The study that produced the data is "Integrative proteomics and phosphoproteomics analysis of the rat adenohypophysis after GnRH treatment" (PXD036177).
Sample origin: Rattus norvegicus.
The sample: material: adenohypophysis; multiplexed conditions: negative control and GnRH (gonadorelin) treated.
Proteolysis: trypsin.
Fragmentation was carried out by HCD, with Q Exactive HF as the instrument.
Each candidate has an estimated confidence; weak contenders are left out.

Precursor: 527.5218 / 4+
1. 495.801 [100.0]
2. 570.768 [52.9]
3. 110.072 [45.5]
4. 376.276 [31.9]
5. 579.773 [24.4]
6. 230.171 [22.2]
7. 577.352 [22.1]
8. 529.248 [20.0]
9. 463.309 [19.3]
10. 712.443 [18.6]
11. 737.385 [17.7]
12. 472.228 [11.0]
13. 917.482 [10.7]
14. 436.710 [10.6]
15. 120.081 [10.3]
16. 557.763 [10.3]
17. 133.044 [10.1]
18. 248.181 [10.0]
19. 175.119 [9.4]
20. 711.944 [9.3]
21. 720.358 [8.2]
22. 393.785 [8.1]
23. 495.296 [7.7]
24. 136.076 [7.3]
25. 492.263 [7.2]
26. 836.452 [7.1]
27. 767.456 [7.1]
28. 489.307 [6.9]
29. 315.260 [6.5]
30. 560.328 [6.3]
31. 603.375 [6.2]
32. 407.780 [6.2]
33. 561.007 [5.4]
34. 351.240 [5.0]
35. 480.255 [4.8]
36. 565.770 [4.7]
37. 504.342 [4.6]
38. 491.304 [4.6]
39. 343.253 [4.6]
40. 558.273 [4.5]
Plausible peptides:
1) (+229.16)-FN(+0.98)AHGDANTIVC(+57.02)NSK(+229.16)	probable
Mods: a TMT 6/10/11-plex tag on the N-terminus, deamidation on N2, carbamidomethylation on C12 and a TMT 6/10/11-plex tag on K15 | Molecular formula: C84[13C]8H145N23[15N]2O29S | Calculated monoisotopic mass: 2106.0570 Da | Mass error: +0.5 ppm | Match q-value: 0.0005 | Observed mass: 2106.058 Da | Order not fixed by the main ion series: F1-N2, A3-D6
Peaks accounted for:
110.072 → imm H
120.081 → imm F
133.044 → imm C(cam)
230.171 → tag ion
376.276 → y1
436.710 → b6 2+
463.309 → y2
472.228 → b7 2+
492.263 → b2
529.248 → b8 2+
560.328 → y3-NH3
570.768 → b9-H2O 2+
577.352 → y3
579.773 → b9 2+
720.358 → y4-NH3
737.385 → y4
836.452 → y5